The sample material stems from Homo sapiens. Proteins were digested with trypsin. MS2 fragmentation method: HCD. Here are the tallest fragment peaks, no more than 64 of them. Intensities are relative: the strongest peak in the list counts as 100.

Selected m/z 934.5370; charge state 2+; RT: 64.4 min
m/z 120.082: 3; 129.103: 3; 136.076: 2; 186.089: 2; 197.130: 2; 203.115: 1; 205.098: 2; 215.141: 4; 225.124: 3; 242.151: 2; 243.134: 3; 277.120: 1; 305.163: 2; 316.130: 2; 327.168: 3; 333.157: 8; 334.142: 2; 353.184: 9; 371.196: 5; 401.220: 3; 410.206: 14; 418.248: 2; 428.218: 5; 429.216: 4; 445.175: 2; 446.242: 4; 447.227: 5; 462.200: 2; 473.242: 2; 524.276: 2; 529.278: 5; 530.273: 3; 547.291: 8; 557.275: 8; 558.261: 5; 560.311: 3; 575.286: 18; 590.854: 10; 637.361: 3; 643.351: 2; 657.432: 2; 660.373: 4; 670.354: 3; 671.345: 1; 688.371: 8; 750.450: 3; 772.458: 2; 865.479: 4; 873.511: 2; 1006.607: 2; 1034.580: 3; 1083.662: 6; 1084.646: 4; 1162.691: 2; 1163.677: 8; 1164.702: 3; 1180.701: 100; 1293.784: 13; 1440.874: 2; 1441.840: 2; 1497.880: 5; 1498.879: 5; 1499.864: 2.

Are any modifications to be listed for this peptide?
Negative.

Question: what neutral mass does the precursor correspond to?
Applying (m/z − 1.00728) × 2 yields 1867.059 Da.

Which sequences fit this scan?
ELQGFIPPLTDLLNGLK
Confidence in the match: firm, 99%

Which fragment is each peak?
120.082 Imm-F, 129.103 y1-H2O, 186.089 int(QG), 205.098 int(GF), 215.141 a2, 225.124 b2-H2O, 242.151 int(LQ), 243.134 b2, 333.157 int(QGF), 353.184 b3-H2O, 371.196 b3, 410.206 b4-H2O, 428.218 b4, 446.242 int(LQGF), 524.276 int(PPLTD), 547.291 a5, 557.275 b5-H2O, 558.261 b5-NH3, 575.286 b5, 590.854 y11++, 637.361 int(PPLTDL), 657.432 y6, 660.373 a6, 670.354 b6-H2O, 671.345 b6-NH3, 688.371 b6, 772.458 y7, 873.511 y8, 1083.662 y10, 1162.691 y11-H2O, 1163.677 y11-NH3, 1180.701 y11, 1293.784 y12, 1440.874 y13, 1497.880 y14, 1498.879 y14 13C

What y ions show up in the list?
y6, y7, y8, y10, y11, y12, y13 and y14.

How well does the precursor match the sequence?
m/z calculated: 934.5300. Resulting error: +7.5 ppm.